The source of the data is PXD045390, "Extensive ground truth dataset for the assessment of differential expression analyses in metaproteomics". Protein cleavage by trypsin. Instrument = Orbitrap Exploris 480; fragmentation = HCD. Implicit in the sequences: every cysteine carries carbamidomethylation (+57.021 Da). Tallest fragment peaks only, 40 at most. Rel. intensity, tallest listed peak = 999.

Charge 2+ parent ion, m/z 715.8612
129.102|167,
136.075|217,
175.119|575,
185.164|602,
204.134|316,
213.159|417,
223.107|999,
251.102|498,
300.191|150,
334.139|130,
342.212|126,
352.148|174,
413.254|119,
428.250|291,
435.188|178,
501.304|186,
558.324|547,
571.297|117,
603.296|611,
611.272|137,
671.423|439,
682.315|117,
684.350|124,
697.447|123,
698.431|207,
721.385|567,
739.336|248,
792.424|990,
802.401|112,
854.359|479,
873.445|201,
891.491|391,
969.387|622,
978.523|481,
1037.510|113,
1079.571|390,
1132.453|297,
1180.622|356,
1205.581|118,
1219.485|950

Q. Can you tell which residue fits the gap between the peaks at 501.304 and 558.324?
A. The gap amounts to 57.020; the matching residue is glycine (G) at residue mass 57.021.

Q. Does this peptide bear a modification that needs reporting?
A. Modifications to report: none.

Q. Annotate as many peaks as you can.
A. 223.107 -> a2+; 792.424 -> y8+; 721.385 -> y7+; 558.324 -> y6+; 251.102 -> b2+; 978.523 -> y10+; 891.491 -> y9+; 1079.571 -> y11+; 1180.622 -> y12+; 204.134 -> y2+; 136.075 -> immonium Y; 501.304 -> y5+; 435.188 -> b4-H2O+; 352.148 -> b3+; 129.102 -> y1-H2O+; 334.139 -> b3-H2O+

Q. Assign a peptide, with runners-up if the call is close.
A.
1. SYTTSVAYGPTVGK | 99%

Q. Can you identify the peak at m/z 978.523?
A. mz=978.523; ion=y10+; description=the last 10 residues (SVAYGPTVGK), charge 1+

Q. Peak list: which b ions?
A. b2 and b3.

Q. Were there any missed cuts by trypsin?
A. Missed sites: 0.